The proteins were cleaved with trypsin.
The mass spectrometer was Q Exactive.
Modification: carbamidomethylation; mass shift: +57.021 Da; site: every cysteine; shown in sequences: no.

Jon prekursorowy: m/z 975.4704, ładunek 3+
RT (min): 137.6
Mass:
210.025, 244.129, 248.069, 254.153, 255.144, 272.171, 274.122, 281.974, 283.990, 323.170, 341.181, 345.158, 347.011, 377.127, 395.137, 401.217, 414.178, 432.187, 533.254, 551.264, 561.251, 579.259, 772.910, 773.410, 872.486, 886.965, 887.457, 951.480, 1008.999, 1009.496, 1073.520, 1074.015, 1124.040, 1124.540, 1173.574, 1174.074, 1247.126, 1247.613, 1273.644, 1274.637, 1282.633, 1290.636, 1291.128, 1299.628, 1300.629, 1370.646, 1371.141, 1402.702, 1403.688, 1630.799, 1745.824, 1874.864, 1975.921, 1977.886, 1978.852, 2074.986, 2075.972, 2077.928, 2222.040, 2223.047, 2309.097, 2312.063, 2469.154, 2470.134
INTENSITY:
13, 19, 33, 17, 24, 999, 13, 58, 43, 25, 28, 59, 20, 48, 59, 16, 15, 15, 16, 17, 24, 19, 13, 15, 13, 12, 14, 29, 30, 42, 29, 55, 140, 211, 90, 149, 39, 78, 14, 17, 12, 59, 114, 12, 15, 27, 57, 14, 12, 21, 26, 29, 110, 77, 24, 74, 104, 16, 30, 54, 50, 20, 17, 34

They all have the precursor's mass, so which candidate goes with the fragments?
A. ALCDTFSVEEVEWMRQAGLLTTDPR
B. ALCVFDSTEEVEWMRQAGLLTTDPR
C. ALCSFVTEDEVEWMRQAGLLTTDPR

Answer: C

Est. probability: 99%
Peak identities:
ion	m/z
y2	272.171
y19++ M+1	1124.540
y20++ M+1	1174.074
y19++	1124.040
y22++ M+1	1291.128
y20++	1173.574
b3	345.158
y22++	1290.636
internal-CSF	395.137
y23++ M+1	1371.141
y18++ M+1	1074.015
b19	2223.047
internal-CSF-H2O	377.127
y17++ M+1	1009.496
y21++	1247.126
internal-CS	248.069
y17++	1008.999
y18++	1073.520
y16++	951.480
y23++	1370.646
b5-H2O	561.251
y2-NH3	255.144
b5	579.259
a5	551.264
y13++ M+1	773.410
b4-H2O	414.178
b4	432.187
y13++	772.910
internal-LC	274.122
y8	872.486
y15++	886.965